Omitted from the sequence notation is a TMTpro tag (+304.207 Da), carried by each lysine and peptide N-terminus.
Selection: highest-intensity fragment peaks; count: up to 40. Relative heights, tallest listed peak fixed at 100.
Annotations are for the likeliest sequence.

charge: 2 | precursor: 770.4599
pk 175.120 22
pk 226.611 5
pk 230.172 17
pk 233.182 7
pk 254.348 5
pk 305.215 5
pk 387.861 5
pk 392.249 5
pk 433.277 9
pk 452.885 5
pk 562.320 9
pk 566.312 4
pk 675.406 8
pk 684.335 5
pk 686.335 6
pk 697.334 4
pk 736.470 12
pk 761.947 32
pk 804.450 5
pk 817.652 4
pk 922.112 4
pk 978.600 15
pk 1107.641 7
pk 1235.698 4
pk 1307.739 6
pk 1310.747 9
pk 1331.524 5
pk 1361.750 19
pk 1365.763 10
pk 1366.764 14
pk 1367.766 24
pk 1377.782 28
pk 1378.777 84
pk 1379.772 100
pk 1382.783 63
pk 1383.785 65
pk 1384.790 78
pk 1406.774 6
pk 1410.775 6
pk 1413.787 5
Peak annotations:
175.120	y1 +R
736.470	y3 +KE
978.600	y5 +IE
1107.641	y6 +E
433.277	b1 +Q
562.320	b2 +E
675.406	b3 +I
804.450	b4 +E
761.947	precursor-NH3^2
305.215	tag ion
Likeliest peptide: QEIEKER
Confidence in the match: toss-up, 60%
Close rivals: QELEKER [long shot, 35%]
Mass alone cannot separate the I and L versions.
Neutral mass: 1538.905 Da

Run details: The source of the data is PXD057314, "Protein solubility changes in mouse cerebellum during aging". This sample is of Mus musculus origin. Sample conditions: run type: fraction series; material: cerebellum; fraction: 54. Enzyme: trypsin. Acquisition: HCD on Orbitrap Exploris 480.